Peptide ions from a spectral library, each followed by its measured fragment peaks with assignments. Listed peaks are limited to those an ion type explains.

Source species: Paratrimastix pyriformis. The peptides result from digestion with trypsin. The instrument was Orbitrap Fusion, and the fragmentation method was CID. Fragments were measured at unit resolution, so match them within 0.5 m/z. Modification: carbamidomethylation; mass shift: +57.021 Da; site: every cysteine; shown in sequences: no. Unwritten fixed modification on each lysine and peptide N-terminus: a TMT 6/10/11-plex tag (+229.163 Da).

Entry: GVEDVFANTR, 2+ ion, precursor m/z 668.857
- m/z 276.24 I 2 [y2]
- m/z 287.25 I 6 [b1]
- m/z 358.36 I 6 [a2]
- m/z 373.21 I 5 [y3-NH3]
- m/z 386.30 I 8 [b2]
- m/z 461.17 I 3 [y4]
- m/z 487.36 I 3 [a3]
- m/z 515.28 I 14 [b3]
- m/z 608.29 I 9 [y5]
- m/z 609.31 I 1 [y5 isotope]
- m/z 630.31 I 100 [b4]
- m/z 631.45 I 6 [b4 isotope]
- m/z 660.11 I 35 [p-H2O++]
- m/z 690.34 I 2 [y6-NH3]
- m/z 707.45 I 96 [y6]
- m/z 729.38 I 25 [b5]
- m/z 822.42 I 16 [y7]
- m/z 848.45 I 3 [a6]
- m/z 876.48 I 22 [b6]
- m/z 947.63 I 21 [b7]
- m/z 951.46 I 14 [y8]
- m/z 1050.60 I 5 [y9]
- m/z 1061.57 I 10 [b8]
- m/z 1062.44 I 2 [b8 isotope]
- m/z 1162.68 I 7 [b9]
Chance of being right: 99%